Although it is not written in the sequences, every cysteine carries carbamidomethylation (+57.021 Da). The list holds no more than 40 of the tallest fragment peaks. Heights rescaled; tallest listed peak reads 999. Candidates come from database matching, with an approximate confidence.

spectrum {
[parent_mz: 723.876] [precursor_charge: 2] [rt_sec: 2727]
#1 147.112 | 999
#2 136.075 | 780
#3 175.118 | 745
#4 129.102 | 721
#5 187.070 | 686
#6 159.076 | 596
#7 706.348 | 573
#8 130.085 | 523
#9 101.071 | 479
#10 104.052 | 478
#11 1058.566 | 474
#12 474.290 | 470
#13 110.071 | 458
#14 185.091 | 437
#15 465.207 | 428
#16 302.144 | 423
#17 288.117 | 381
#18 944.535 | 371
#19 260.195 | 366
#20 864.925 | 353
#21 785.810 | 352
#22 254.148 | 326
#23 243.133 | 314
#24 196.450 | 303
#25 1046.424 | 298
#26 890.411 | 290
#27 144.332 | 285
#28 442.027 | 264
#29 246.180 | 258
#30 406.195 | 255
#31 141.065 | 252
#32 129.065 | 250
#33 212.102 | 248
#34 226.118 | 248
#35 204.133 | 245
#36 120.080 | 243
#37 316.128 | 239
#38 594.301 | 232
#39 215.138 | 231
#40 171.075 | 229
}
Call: GETTNTQQIDVIK
Estimated confidence: 0.99
Lower-ranked matches: none
Formula: C60H103N17O24
Calculated mass: 1445.7362 Da
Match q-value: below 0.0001
Protein match: Uncharacterized protein (A0A671Y9Q5)
Residues: 156-168
Measured neutral mass: 1445.737 Da
Marked peaks: y1 147.112, y1-H2O 129.102, b2 187.070, a2 159.076, y1-NH3 130.085, Q immonium 101.071, y4 474.290, b3 288.117, y8 944.535, y2 260.195

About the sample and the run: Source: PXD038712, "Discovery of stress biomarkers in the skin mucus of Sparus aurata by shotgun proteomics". Material from Sparus aurata was analysed. Digested with trypsin. Instrument = Q Exactive.